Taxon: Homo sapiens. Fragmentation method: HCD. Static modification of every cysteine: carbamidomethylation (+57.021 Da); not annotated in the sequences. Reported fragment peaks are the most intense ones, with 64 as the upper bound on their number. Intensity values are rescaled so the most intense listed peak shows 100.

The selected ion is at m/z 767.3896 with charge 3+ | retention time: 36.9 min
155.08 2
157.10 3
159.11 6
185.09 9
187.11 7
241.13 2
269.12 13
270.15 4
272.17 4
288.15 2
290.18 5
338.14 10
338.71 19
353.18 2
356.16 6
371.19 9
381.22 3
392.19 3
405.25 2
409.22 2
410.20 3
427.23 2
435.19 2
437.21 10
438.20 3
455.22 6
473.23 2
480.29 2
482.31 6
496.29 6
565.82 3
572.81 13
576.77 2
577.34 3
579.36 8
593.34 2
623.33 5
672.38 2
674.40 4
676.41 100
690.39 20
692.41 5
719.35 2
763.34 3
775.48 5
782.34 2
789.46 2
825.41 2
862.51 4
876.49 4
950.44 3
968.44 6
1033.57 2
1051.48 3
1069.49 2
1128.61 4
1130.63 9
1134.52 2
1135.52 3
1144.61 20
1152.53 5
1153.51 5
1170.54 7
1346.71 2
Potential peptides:
- SPPAGSNGNSVTTPGNSVPPPLPR, 99%
Precursor mass error: -3.8 ppm
Share of listed intensity explained: 62%
Order not shown by the fragments: S1-P2, P3-A4, S6-N9, S10-V11, G15-N16, P21-L22, P23-R24
Fragment ions: 155.08 internal-PG; 157.10 a2; 159.11 internal-SV-CO; 185.09 b2; 187.11 internal-SV; 269.12 internal-PGN; 272.17 y2; 288.15 internal-SVT; 290.18 y5²⁺; 338.71 y6²⁺; 353.18 b4; 356.16 internal-PGNS; 392.19 b5-H2O; 405.25 internal-PPPL; 410.20 b5; 455.22 internal-PGNSV; 482.31 y4; 565.82 y11²⁺; 579.36 y5; 676.41 y6; 775.48 y7; 782.34 b9; 862.51 y8; 950.44 b11-H2O; 968.44 b11; 1033.57 y10; 1051.48 b12-H2O; 1069.49 b12; 1130.63 y11; 1152.53 b13-H2O; 1153.51 b13-NH3; 1170.54 b13